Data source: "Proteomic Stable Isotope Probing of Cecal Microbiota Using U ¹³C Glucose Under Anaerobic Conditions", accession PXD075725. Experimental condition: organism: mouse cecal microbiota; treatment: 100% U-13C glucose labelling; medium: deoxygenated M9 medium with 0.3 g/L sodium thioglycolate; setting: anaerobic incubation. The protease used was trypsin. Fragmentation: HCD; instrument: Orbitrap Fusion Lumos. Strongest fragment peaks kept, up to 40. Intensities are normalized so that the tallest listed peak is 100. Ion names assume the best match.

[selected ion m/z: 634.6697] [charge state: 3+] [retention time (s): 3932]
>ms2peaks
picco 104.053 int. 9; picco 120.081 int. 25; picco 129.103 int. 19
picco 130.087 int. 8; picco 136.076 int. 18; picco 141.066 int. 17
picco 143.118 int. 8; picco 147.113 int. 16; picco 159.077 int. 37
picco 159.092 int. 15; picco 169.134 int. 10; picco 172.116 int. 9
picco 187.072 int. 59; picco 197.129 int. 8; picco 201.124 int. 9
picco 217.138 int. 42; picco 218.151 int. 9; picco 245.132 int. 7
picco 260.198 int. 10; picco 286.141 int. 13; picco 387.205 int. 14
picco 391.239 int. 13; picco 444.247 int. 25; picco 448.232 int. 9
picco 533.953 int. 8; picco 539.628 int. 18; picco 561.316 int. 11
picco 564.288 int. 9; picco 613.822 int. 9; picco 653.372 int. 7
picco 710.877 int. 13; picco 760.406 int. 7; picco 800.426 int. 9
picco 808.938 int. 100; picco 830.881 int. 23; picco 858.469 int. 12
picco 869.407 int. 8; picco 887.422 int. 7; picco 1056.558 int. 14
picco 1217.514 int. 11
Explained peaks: 808.938 is y13^2+, 187.072 is b2, 217.138 is int. ML-28, 159.077 is a2, 120.081 is immonium F, 129.103 is y1-18, 136.076 is immonium Y, 539.628 is y13^3+, 147.113 is y1, 1056.558 is y8, 391.239 is y3, 710.877 is y11^2+, 286.141 is b3, 858.469 is y14^2+, 561.316 is int. PVNHL, 169.134 is int. VP-28, 260.198 is y2, 104.053 is immonium M, 800.426 is y13-17^2+, 448.232 is int. PVNH, 197.129 is int. VP, 130.087 is y1-17, 653.372 is y5, 245.132 is int. ML, 760.406 is y12^2+
Possible sequences:
- GEVPVNHLFQQYVMLK (prob. 99%)
Modified residues: none; Mass error: +0.2 ppm; Share of listed intensity explained: 73%; Bonds covered: 9 of 15; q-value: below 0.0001; Precursor neutral mass: 1900.987 Da; Order not fixed by the main ion series: G1-E2, N6-L8, F9-Q11, Y12-V13